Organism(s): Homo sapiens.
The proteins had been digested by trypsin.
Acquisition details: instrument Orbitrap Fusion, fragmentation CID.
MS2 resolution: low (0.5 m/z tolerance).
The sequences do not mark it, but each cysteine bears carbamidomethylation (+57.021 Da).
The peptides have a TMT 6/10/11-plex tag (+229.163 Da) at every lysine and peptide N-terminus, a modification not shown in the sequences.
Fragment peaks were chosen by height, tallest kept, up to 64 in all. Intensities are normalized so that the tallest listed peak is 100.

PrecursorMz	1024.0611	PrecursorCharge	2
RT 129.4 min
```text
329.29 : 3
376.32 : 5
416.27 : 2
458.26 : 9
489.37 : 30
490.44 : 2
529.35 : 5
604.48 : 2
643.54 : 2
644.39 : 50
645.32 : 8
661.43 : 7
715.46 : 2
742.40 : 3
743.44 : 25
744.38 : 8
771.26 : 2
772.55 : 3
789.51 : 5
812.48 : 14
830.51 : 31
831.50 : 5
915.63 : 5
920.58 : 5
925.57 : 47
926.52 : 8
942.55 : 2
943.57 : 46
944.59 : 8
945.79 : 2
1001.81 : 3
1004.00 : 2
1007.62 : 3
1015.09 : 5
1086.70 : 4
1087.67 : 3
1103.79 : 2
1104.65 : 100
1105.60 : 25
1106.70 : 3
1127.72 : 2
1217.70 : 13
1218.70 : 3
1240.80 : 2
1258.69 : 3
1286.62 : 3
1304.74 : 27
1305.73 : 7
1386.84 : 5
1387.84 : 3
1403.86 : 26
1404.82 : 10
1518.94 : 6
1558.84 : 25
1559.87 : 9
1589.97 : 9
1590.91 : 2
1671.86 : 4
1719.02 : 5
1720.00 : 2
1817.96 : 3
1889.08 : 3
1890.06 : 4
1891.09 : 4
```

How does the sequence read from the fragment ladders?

Precursor record: m/z 1024.0611 | charge 2+ | neutral mass 2046.108 Da.

Starting from water plus a proton (19.018), the y series reads from the C-terminus:
y1 376.32: +357.30 = K(+229.16)
y2 489.37: +113.05 = L/I
y3 604.48: +115.11 = D
y4 661.43: +56.95 = G
y5 789.51: +128.08 = Q
y6 920.58: +131.07 = M
y7 1007.62: +87.04 = S
y8 1104.65: +97.03 = P
y9 1217.70: +113.05 = L/I
y10 1304.74: +87.04 = S
y11 1403.86: +99.12 = V
y12 1518.94: +115.08 = D
y13 1589.97: +71.03 = A
y14 1719.02: +129.05 = E
Last y ion to whole peptide (MH+): 328.09 = V with the terminal +229.16

The b series is read from the N-terminus and starts from a proton (1.007):
b1 329.29: +328.28 = V with the terminal +229.16
b2 458.26: +128.97 = E
b3 529.35: +71.09 = A
b4 644.39: +115.04 = D
b5 743.44: +99.05 = V
b6 830.51: +87.07 = S
b7 943.57: +113.06 = L/I
b9 1127.72: +184.15 = possibly A + L/I, or P + S (order not shown)
b10 1258.69: +130.97 = M
b ion 1558.84: +300.15 = possibly H + Y, or N + W (order not shown)
b ion 1671.86: +113.02 = L/I
Going from the last b ion to the whole peptide (MH+ minus water): 357.24 = K(+229.16)

The peptide that matches is VEADVSLPSMQGDLK, with a calculated mass of 2046.107 Da. Telling L from I takes more than these masses.

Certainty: secure, 99%
Explained peaks:
329.29: b(1)
376.32: y(1)
458.26: b(2)
489.37: y(2)
490.44: y(2) iso1
529.35: b(3)
604.48: y(3)
643.54: y(4)-H2O
644.39: b(4)
645.32: b(4) iso1
661.43: y(4)
715.46: a(5)
743.44: b(5)
744.38: b(5) iso1
772.55: y(5)-NH3
789.51: y(5)
812.48: b(6)-H2O
830.51: b(6)
831.50: b(6) iso1
915.63: a(7)
920.58: y(6)
925.57: b(7)-H2O
926.52: b(7)-H2O iso1
943.57: b(7)
944.59: b(7) iso1
1007.62: y(7)
1015.09: prec-H2O²⁺
1086.70: y(8)-H2O
1104.65: y(8)
1105.60: y(8) iso1
1127.72: b(9)
1217.70: y(9)
1218.70: y(9) iso1
1240.80: b(10)-H2O
1258.69: b(10)
1304.74: y(10)
1305.73: y(10) iso1
1403.86: y(11)
1404.82: y(11) iso1
1518.94: y(12)
1558.84: b(13)
1559.87: b(13) iso1
1589.97: y(13)
1590.91: y(13) iso1
1671.86: b(14)
1719.02: y(14)
1720.00: y(14) iso1